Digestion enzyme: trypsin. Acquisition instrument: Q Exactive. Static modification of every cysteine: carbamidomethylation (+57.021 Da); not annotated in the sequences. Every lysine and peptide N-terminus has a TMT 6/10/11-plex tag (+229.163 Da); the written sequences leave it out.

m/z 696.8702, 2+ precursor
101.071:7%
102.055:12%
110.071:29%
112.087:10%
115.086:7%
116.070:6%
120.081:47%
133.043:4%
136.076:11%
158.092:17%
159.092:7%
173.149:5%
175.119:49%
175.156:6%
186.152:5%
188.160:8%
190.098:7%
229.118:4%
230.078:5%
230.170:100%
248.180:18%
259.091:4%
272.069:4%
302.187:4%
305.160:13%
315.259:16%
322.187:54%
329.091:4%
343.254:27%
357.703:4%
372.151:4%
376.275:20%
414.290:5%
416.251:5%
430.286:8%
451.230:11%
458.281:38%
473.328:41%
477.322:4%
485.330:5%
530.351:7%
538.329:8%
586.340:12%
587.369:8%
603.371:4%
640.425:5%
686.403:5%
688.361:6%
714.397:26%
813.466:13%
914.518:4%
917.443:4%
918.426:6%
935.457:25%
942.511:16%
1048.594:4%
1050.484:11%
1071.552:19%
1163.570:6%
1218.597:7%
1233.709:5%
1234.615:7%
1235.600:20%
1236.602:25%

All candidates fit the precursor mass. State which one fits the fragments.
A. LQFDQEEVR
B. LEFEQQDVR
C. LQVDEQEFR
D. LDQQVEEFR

D, namely LDQQVEEFR.

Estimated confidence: 99%
Labelled peaks: 175.119 [y1]; 322.187 [y2]; 451.230 [y3]; 935.457 [y7]; 1050.484 [y8]; 343.254 [b1]; 458.281 [b2]; 586.340 [b3]; 714.397 [b4]; 813.466 [b5]; 942.511 [b6]; 1071.552 [b7]; 158.092 [y1-NH3]; 305.160 [y2-NH3]; 917.443 [y7-H2O]; 918.426 [y7-NH3]; 315.259 [a1]; 430.286 [a2]; 686.403 [a4]; 914.518 [a6]; 688.361 [prec-NH3++]; 229.118 [internal VE]; 259.091 [internal EE]; 372.151 [internal DQQ]; 101.071 [immonium Q]; 102.055 [immonium E]; 112.087 [immonium R-NH3]; 120.081 [immonium F]; 230.170 [whole tag]